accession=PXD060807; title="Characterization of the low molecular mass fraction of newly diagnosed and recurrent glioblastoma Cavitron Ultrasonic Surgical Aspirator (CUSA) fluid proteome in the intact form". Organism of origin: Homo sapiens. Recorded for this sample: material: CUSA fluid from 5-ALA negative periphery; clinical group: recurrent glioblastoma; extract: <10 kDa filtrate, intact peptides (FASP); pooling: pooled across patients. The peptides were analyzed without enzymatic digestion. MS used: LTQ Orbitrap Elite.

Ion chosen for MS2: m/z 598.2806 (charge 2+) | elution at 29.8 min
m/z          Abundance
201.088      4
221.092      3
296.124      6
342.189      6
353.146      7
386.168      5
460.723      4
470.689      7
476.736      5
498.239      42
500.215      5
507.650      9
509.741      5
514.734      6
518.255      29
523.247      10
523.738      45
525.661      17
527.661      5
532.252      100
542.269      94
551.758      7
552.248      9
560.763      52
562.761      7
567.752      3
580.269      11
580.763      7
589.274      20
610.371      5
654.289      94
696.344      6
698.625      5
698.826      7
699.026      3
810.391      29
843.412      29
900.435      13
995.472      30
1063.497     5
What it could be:
* AEGQRPGFGYGG (0.99)
PTMs: none | Formula: C52H74N16O17 | Precursor mass error: +4.1 ppm | Intensity explained: 83% | Bonds covered: 9 of 11 | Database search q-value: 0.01 | Source protein: Myelin basic protein (MBP, P02686) | Organism: Homo sapiens | Neutral mass: 1194.547 Da
Peak annotations:
ion	m/z
b2	201.088
int(GY)	221.092
y3	296.124
int(GQR)	342.189
y4	353.146
b4	386.168
y10^2	498.239
y5	500.215
b10-H2O^2	523.247
b10-NH3^2	523.738
b10^2	532.252
b5	542.269
b11-H2O^2	551.758
b11-NH3^2	552.248
b11^2	560.763
y11^2	562.761
p-H2O^2	589.274
y7	654.289
b7	696.344
y8	810.391
b8	843.412
b9	900.435
y10	995.472
b10	1063.497